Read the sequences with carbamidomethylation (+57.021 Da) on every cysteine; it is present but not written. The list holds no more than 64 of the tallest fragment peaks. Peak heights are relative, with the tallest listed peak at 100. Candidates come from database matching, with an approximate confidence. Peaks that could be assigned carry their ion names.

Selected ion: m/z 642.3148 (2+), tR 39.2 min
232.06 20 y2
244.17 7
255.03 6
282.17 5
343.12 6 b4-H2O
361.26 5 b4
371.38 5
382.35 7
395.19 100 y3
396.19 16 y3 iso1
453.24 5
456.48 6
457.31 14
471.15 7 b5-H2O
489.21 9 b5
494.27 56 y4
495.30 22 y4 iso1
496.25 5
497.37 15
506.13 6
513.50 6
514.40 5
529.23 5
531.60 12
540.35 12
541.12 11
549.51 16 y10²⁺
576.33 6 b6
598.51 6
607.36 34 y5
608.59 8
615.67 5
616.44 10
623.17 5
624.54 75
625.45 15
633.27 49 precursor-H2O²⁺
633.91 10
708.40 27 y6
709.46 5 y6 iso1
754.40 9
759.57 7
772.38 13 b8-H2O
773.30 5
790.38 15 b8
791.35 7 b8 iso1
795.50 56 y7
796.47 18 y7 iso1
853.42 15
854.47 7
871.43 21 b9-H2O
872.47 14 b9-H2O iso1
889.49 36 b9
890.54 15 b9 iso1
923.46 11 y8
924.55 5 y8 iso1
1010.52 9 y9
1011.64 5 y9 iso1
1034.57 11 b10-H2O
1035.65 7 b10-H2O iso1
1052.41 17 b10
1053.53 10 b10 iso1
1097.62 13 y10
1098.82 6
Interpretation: GESSQSTLVYGR (99%)
Modifications: none
Monoisotopic mass: 1282.6153 Da
Backbone bonds with an ion: 9 of 11
From protein: Peptide/nickel transport system substrate-binding protein (HNR31_003347, A0A7V9Z9G4)
Taxon: Thermaerobacillus caldiproteolyticus
Residues the ladder does not order: G1-E2, G11-R12

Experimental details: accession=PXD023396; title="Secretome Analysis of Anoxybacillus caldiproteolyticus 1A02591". Species sampled: Thermaerobacillus caldiproteolyticus. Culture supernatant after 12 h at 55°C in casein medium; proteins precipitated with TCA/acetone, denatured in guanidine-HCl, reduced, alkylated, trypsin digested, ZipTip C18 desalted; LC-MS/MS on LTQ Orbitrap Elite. Sample conditions: strain: 1A02591; material: culture supernatant (secretome); medium: casein medium (0.3% casein, 0.2% yeast extract, artificial seawater, pH 7.5); time: 12 h growth at 55°C; extract: TCA/acetone precipitated proteins, trypsin digest; genome: JAEILW000000000. Digestion of the proteins employed trypsin. The peptide ions were fragmented by CID; the mass spectrometer was LTQ Orbitrap Elite. Fragment m/z values are accurate only to about 0.5.